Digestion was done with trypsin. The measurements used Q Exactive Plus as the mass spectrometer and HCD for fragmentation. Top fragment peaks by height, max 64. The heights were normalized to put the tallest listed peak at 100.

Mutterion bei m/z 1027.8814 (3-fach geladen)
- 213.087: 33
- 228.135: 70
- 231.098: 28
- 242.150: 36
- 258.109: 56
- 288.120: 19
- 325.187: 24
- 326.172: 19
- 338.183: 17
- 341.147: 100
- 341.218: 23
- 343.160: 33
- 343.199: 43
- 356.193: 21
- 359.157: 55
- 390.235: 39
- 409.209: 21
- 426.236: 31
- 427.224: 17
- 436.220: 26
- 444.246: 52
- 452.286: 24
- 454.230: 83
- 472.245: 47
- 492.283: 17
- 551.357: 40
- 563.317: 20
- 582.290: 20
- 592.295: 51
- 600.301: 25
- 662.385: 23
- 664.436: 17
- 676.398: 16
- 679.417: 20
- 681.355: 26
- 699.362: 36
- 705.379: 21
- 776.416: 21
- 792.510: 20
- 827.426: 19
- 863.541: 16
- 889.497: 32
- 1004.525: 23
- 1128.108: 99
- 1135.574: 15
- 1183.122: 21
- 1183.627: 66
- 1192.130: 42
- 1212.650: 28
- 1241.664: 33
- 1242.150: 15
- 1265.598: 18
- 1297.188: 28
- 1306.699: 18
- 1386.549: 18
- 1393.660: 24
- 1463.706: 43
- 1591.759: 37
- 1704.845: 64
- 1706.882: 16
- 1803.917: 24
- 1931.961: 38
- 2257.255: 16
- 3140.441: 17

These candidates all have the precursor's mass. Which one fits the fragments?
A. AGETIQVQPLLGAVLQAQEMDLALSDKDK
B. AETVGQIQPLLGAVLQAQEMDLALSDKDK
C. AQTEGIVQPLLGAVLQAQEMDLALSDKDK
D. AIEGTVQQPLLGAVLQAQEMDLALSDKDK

Candidate A.

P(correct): 99%
Peaks accounted for: 390.235 is y3 | 592.295 is y5 | 705.379 is y6 | 776.416 is y7 | 889.497 is y8 | 1004.525 is y9 | 1135.574 is y10 | 1463.706 is y13 | 1591.759 is y14 | 1704.845 is y15 | 1803.917 is y16 | 1931.961 is y18 | 1128.108 is y21^2+ | 1192.130 is y22^2+ | 1241.664 is y23^2+ | 258.109 is b3 | 359.157 is b4 | 472.245 is b5 | 600.301 is b6 | 699.362 is b7 | 827.426 is b8 | 1183.122 is y22-H2O^2+ | 1183.627 is y22-NH3^2+ | 1297.188 is y24-NH3^2+ | 341.147 is b4-H2O | 454.230 is b5-H2O | 582.290 is b6-H2O | 681.355 is b7-H2O | 444.246 is a5 | 213.087 is ET-H2O internal | 228.135 is QV internal | 231.098 is ET internal | 242.150 is IQ internal | 288.120 is GET internal | 325.187 is VQP internal | 341.218 is IQV internal | 343.199 is TIQ internal | 356.193 is QVQ internal | 452.286 is QPLL internal | 551.357 is PLLGAV internal